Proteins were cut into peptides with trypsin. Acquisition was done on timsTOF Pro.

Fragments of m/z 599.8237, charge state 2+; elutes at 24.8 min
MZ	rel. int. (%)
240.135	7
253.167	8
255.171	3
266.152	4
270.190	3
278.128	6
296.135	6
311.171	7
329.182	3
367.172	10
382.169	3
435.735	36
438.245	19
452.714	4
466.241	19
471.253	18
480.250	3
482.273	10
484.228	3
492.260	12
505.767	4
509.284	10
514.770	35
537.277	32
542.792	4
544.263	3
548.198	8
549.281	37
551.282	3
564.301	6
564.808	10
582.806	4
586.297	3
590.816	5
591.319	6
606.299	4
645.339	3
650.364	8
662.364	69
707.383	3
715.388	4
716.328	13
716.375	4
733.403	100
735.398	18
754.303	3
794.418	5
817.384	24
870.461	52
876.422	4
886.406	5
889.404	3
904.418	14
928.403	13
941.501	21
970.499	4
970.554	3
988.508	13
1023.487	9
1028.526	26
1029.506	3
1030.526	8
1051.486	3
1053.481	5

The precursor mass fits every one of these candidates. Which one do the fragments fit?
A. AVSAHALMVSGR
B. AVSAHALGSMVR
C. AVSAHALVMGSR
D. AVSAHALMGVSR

Option: B; peptide: AVSAHALGSMVR. b and y ions matched to peaks: 14 for A, 17 for B, 14 for C and 14 for D.

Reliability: 99%
Peak labels: 733.403 y7+, 662.364 y6+, 870.461 y8+, 549.281 y5+, 435.735 y8++, 514.770 y10++, 537.277 b6+, 1028.526 y10+, 941.501 y9+, 466.241 b5+, 438.245 a5+, 471.253 y9++, 492.260 y4+, 509.284 a6+, 367.172 int. SAHA, 650.364 b7+, 311.171 b4-H2O+, 240.135 b3-H2O+, 564.301 y11++, 296.135 int. SAH, 591.319 p-H2O++ iso1, 590.816 p-H2O++, 794.418 b9+, 716.375 y7-NH3+, 715.388 y7-H2O+, 505.767 y10-H2O++, 329.182 b4+, 707.383 b8+, 645.339 y6-NH3+